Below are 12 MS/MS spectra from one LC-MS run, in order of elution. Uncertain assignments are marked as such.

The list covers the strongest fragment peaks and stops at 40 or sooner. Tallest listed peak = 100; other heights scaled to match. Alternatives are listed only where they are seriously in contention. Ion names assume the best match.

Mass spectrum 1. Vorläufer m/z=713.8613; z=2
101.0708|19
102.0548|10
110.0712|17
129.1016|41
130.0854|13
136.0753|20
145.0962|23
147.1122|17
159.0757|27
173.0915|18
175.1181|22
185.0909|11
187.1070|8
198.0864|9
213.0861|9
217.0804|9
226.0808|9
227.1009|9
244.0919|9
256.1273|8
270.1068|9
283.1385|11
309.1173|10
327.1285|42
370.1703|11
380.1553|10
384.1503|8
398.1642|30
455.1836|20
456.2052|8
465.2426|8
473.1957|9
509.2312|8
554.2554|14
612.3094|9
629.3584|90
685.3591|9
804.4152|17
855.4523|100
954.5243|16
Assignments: y1 (147.1122) | y6 (629.3584) | y8 (855.4523) | y9 (954.5243) | b2 (244.0919) | b5 (473.1957) | y1-H2O (129.1016) | y1-NH3 (130.0854) | y13-NH3^2 (612.3094) | b2-H2O (226.0808) | b3-H2O (327.1285) | b4-H2O (384.1503) | b5-H2O (455.1836) | b6-H2O (554.2554) | a1 (159.0757) | internal PE (227.1009) | internal PGQ (283.1385) | internal PEPGQ (509.2312) | Q immonium (101.0708) | E immonium (102.0548)
Best hit: E(cam)GTGAVPEPGQTVK
Confidence: very low
Other candidates: (cam)-EGTGAVPEPGQTVK, very low
The doubt is over which residue is modified.

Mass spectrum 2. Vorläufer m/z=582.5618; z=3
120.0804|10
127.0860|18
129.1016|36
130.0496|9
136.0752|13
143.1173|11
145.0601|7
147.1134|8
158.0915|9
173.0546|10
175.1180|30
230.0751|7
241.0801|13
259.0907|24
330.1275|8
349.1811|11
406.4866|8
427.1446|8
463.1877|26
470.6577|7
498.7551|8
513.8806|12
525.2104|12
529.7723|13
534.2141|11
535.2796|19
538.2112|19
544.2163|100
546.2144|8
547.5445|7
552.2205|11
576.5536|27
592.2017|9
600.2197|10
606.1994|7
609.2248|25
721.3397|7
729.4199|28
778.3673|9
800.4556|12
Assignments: none made
Best hit: none found

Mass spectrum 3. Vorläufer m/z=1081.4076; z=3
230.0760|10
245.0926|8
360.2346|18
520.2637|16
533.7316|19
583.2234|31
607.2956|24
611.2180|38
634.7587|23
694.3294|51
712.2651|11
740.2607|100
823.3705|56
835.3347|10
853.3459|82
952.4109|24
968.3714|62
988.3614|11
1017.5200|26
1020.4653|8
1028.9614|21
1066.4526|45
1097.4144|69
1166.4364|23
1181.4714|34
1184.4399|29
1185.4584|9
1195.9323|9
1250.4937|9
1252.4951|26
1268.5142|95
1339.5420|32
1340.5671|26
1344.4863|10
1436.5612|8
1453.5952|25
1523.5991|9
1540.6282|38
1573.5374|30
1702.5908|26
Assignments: y3 (360.2346) | y4 (520.2637) | y5 (607.2956) | y6 (694.3294) | y7 (823.3705) | y8 (952.4109) | y9 (1066.4526) | y9^2 (533.7316) | y10 (1181.4714) | y11 (1268.5142) | y11^2 (634.7587) | y12 (1339.5420) | y13 (1453.5952) | y14 (1540.6282) | y15^2 (835.3347) | b2 (245.0926) | b5 (611.2180) | b6 (740.2607) | b7 (853.3459) | b8 (968.3714) | b9 (1097.4144) | b10 (1184.4399) | b11 (1344.4863) | b13 (1573.5374) | b14 (1702.5908) | y11-H2O (1250.4937) | y13-NH3 (1436.5612) | y14-NH3 (1523.5991) | b10-H2O (1166.4364) | a5 (583.2234) | a6 (712.2651) | internal ND (230.0760)
Best hit: FN(-nh3)NDHEIDESC(cam)NDESNASDNEESSC(cam)GKR
Confidence: low
Other candidates: FNN(-nh3)DHEIDESC(cam)NDESNASDNEESSC(cam)GKR, very low
The doubt is over which residue is modified.

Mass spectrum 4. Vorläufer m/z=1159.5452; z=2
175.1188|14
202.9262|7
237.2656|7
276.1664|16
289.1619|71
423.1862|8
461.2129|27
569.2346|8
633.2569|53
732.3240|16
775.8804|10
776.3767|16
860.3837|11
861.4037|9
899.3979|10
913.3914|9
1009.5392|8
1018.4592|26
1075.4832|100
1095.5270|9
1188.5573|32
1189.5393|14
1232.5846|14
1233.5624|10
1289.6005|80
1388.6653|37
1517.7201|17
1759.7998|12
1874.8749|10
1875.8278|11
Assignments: y1 (175.1188) | y2 (289.1619) | y4 (461.2129) | y5 (633.2569) | y6 (732.3240) | y7 (860.3837) | y9 (1075.4832) | y10 (1188.5573) | y11 (1289.6005) | y12 (1388.6653) | y13 (1517.7201) | y15 (1759.7998) | y16 (1874.8749) | b9-NH3 (913.3914)
Best hit: LTASADNQEVTISQQVD(cam)GDNR
Confidence: medium

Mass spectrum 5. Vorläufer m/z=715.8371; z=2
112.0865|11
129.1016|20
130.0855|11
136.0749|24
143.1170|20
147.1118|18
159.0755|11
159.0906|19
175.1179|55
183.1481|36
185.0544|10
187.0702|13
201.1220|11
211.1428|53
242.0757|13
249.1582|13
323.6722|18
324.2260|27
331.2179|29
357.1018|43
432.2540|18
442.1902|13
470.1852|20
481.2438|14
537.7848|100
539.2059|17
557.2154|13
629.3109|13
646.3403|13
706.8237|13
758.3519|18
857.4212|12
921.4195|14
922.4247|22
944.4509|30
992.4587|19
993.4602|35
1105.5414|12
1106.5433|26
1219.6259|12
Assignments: y1 (175.1179) | y2 (331.2179) | y4 (646.3403) | y7^2 (481.2438) | y8^2 (537.7848) | b2 (185.0544) | b3 (242.0757) | b4 (357.1018) | b5 (470.1852) | b6 (557.2154) | y4-NH3 (629.3109) | y5-NH3 (758.3519) | y6-NH3 (857.4212) | y7-NH3 (944.4509) | b6-H2O (539.2059) | a5 (442.1902) | precursor-H2O^2 (706.8237) | internal IS (201.1220) | R-NH3 immonium (112.0865) | W immonium (159.0906)
Best hit: SN(-nh3)GDISVEWERR
Confidence: medium

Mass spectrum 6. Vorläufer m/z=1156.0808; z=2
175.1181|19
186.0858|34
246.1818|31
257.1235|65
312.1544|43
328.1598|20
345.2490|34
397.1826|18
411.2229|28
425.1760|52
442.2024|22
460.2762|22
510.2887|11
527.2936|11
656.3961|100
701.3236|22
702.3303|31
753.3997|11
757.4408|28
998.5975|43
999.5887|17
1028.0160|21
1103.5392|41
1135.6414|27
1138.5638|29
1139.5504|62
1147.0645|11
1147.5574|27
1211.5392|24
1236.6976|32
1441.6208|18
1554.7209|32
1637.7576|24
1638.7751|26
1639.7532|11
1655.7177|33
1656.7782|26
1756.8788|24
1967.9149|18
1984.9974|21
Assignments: y2 (246.1818) | y3 (345.2490) | y4 (460.2762) | y6 (656.3961) | y7 (757.4408) | y10 (998.5975) | y11 (1135.6414) | y12 (1236.6976) | y16 (1756.8788) | y20^2 (1028.0160) | b2 (186.0858) | b3 (257.1235) | b4 (328.1598) | b6 (442.2024) | b15 (1441.6208) | b16 (1554.7209) | b17-H2O (1637.7576) | precursor-H2O^2 (1147.0645) | precursor-NH3^2 (1147.5574) | internal PVD (312.1544) | internal PVDV (411.2229) | internal PVDVV (510.2887)
Best hit: (cam)-GAAAGGIC(cam)C(cam)SITHGALTPVDVVK
Confidence: medium

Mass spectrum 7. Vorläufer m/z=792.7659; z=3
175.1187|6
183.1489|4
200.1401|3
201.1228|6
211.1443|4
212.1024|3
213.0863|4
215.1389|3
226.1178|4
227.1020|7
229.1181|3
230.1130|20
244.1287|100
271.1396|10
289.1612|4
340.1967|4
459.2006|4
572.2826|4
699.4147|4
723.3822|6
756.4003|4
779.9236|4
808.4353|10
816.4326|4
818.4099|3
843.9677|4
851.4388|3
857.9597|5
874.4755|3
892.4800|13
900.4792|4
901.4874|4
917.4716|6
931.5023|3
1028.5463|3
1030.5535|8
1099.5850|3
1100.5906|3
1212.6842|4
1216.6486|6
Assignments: y2 (244.1287) | b3 (271.1396) | b5 (459.2006) | b6 (572.2826) | b8 (756.4003) | b11 (1099.5850) | y2-H2O (226.1178) | y2-NH3 (227.1020) | b17-H2O^2 (901.4874) | internal LP-CO (183.1489) | internal SL (201.1228) | internal LP (211.1443) | b11+i (1100.5906)
Best hit: AAQMGILALMVH(cam)EQLGVSLLPQ
Confidence: very low
Other candidates: AAQMGILALMVHE(cam)QLGVSLLPQ, very low
The doubt is over which residue is modified.

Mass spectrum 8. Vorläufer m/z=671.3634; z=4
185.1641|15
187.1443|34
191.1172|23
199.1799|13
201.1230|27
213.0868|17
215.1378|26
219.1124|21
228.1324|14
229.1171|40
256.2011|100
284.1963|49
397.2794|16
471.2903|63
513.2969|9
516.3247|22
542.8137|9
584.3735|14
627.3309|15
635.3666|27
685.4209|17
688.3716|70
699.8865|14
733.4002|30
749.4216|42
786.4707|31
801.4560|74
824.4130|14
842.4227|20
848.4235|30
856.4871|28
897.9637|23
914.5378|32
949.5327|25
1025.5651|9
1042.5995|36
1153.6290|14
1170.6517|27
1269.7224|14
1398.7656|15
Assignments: y4 (516.3247) | y6 (688.3716) | y7 (801.4560) | y8 (914.5378) | y9 (1042.5995) | y10 (1170.6517) | y11 (1269.7224) | y11^2 (635.3666) | y12 (1398.7656) | y12^2 (699.8865) | y13^2 (749.4216) | y15^2 (856.4871) | b2 (284.1963) | b3 (397.2794) | b5 (627.3309) | b7 (842.4227) | y9-NH3 (1025.5651) | y10-NH3 (1153.6290) | b7-H2O (824.4130) | a2 (256.2011) | internal TI-CO (187.1443) | internal LD-CO (201.1230) | internal TI (215.1378) | internal VQ (228.1324) | internal LD (229.1171)
Best hit: (cam)-IILDDNTETIVEVQQLLGDNKVR
Confidence: medium

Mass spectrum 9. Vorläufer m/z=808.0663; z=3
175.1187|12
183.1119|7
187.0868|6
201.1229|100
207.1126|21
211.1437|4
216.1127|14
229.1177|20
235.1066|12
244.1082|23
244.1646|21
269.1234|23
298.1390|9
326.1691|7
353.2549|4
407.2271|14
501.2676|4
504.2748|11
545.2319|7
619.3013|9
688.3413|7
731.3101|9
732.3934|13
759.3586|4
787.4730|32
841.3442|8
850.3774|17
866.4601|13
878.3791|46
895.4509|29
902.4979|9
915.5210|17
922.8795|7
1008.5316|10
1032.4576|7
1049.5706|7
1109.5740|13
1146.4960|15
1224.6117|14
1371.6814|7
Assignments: y2 (244.1646) | y3 (407.2271) | y7 (787.4730) | y8 (902.4979) | y9 (1049.5706) | b4 (545.2319) | b5 (731.3101) | b6 (878.3791) | b8 (1032.4576) | b9 (1146.4960) | y17-H2O^2 (1008.5316) | internal PGN (269.1234) | internal DPL (326.1691)
Best hit: (cam)-TDDRWFPGNLNFDPLGLYPK
Confidence: low
Other candidates: TD(cam)DRWFPGNLNFDPLGLYPK, very low; TDD(cam)RWFPGNLNFDPLGLYPK, very low
The doubt is over which residue is modified.

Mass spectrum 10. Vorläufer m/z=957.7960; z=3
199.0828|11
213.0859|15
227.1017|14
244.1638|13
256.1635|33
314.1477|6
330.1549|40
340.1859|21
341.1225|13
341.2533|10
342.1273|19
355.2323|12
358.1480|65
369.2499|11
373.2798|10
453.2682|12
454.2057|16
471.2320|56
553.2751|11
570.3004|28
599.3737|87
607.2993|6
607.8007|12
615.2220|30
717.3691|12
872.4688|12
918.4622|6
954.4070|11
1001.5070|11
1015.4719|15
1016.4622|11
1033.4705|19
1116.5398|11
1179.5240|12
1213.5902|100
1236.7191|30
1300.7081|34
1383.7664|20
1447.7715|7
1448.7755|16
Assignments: y3 (373.2798) | y5 (599.3737) | y8 (872.4688) | y9 (1001.5070) | y10 (1116.5398) | y11 (1213.5902) | y11^2 (607.2993) | b2 (358.1480) | b3 (471.2320) | b4 (570.3004) | b5 (717.3691) | b8 (1033.4705) | b2-NH3 (341.1225) | b3-NH3 (454.2057) | b4-NH3 (553.2751) | a2 (330.1549) | internal PD (213.0859) | internal PE (227.1017) | internal PEL (340.1859) | internal PDE (342.1273) | internal PELL (453.2682) | internal PDESAD (615.2220)
Best hit: (cam)-NWLVFDNSYFTTIPDESADPELLK
Confidence: very low

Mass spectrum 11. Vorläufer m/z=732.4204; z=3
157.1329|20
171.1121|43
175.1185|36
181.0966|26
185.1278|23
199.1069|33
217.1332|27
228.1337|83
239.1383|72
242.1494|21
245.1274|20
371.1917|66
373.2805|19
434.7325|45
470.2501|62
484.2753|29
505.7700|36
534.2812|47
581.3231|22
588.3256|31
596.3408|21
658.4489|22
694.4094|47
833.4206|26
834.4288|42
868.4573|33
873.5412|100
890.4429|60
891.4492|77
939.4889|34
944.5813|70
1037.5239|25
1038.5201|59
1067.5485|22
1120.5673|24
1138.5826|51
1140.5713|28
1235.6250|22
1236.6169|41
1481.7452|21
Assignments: none made
Best hit: no confident match

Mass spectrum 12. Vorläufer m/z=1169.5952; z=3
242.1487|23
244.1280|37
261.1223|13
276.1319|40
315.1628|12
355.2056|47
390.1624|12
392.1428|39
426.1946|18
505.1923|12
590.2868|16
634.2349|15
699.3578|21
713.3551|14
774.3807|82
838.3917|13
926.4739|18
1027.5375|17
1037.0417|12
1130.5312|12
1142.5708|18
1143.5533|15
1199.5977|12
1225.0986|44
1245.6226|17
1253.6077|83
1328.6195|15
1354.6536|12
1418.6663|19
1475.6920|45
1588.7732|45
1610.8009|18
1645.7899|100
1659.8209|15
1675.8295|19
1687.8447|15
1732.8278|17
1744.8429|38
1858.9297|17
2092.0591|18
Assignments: y3 (355.2056) | y6 (699.3578) | y8 (926.4739) | y9 (1027.5375) | y10 (1142.5708) | y11 (1328.6195) | y12 (1475.6920) | y13 (1588.7732) | y14 (1645.7899) | y15 (1744.8429) | y18 (2092.0591) | b2 (276.1319) | b6 (590.2868) | internal LQ (242.1487) | internal GSAV (315.1628)
Best hit: FQGSAVLALQEAAEAYLVGLFE(cam)DTNLC(cam)AIHAK
Confidence: very low
Other candidates: FQGSAVLALQEAAEAYLVGLFED(cam)TNLC(cam)AIHAK, very low
The doubt is over which residue is modified.

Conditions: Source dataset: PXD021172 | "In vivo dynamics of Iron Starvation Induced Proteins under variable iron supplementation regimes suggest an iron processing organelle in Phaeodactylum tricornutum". Derived from Phaeodactylum tricornutum. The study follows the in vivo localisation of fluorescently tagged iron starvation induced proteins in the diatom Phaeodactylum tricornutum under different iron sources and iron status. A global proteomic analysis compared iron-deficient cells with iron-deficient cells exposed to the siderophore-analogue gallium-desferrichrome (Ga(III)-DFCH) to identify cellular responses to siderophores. Experimental condition: material: cells. Digest: trypsin. Tandem mass spectra were obtained on Q Exactive Plus.